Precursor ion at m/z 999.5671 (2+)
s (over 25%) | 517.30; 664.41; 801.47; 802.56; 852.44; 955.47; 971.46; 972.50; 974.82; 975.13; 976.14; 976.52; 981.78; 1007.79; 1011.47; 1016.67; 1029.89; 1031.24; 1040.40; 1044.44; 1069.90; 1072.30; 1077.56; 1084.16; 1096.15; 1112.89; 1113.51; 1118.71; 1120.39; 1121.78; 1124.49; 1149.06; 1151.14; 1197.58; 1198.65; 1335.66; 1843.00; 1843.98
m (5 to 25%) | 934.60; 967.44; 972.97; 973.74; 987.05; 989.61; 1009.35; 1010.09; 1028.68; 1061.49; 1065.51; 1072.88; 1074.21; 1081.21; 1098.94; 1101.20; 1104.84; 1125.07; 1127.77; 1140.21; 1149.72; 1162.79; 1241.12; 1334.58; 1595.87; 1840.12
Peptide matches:
- [TMTpro]-VLFHPDYNISGK[TMTpro]: fairly confident, 90%
Modified residues: a TMTpro tag on the N-terminus and a TMTpro tag on K12 | Elemental formula: C81[13C]14H146N18[15N]4O24 | Precursor mass error: -1.7 ppm | Share of listed intensity explained: 19% | Order not shown by the fragments: V1-L2, P5-K12
Peaks accounted for: b(2) = 517.30, b(3) = 664.41, b(4) = 801.47, b(4) isotope = 802.56, y(6)-H2O = 967.44, y(8) = 1197.58, y(8) isotope = 1198.65, y(9) = 1334.58

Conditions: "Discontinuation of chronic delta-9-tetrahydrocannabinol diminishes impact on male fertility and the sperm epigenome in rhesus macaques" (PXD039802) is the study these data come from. The sample was sourced from Macaca mulatta. Sample details: run type: fraction series; material: seminal fluid; mixed conditions: pre-THC, moderate THC, heavy THC and post-discontinuation samples plus pooled reference. Proteins were subjected to digestion with trypsin. Note that the instrument was Orbitrap Fusion. Fragment tolerance: 0.5 m/z.